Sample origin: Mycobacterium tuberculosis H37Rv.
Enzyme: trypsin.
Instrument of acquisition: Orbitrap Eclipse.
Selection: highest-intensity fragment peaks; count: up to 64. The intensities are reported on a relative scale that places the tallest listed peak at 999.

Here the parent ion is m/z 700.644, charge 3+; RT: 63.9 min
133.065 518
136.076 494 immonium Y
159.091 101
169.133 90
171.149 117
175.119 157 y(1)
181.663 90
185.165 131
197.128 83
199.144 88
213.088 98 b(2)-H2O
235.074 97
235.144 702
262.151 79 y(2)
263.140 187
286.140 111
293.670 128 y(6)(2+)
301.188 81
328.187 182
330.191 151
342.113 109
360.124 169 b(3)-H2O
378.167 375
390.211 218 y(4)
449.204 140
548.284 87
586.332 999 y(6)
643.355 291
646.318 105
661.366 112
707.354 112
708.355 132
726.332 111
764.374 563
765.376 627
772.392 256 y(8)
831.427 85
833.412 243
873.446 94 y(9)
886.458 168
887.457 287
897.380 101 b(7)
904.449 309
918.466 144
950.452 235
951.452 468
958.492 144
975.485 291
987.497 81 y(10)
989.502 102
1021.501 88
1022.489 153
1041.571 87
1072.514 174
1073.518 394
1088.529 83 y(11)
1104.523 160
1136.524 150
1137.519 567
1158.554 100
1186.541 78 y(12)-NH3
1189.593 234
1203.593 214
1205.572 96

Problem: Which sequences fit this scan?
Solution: (+42.01)-TSM(+15.99)YEQVDTNTADPVAGSR (near certain)
Likely co-fragmented peptide: YVDAWGGM(+15.99)IQSR (2+), giving b(2) 263.140, b(3) 378.167, b(4) 449.204, y(6) 707.354, y(7) 764.374, y(8) 950.452, y(10) 1136.524